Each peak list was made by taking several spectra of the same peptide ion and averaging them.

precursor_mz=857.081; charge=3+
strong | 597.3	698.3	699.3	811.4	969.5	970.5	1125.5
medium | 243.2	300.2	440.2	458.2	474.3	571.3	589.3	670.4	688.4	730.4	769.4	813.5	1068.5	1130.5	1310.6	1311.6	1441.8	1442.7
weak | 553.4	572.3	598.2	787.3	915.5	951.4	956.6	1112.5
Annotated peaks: y5 at 597.3, y6 +T at 698.3, y7 +I at 811.4, y9 +SA at 969.5, y10 +V at 1068.5, y11 +G at 1125.5, y13 +GQ at 1310.6, b2 +E[Glu->pyro-Glu]M at 243.2, b3 +G at 300.2, b5 +TG at 458.2, b6 +L at 571.3, b7 +V at 670.4, b8 +V at 769.4, b11 +TEL at 1112.5, y9-H2O at 951.4, b5-H2O at 440.2, b6-H2O at 553.4, b6 M+1 at 572.3, y5 M+1 at 598.2, y6 M+1 at 699.3, y9 M+1 at 970.5, y13 M+1 at 1311.6
Interpretation: E[Glu->pyro-Glu]MGTGLVVTELM[Oxidation]GQGVSAITGDYSR
Probability correct: 99%
Could also be: none
Mods: cyclisation to pyroglutamate on E1 and oxidation on M12; Chemical formula: C108H177N29O39S2; Theoretical neutral mass: 2568.2200 Da; Cleavages seen: 14 of 24

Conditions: The sample is from Escherichia coli. Fragmented using HCD. Fragments were measured at unit resolution, so match them within 0.5 m/z.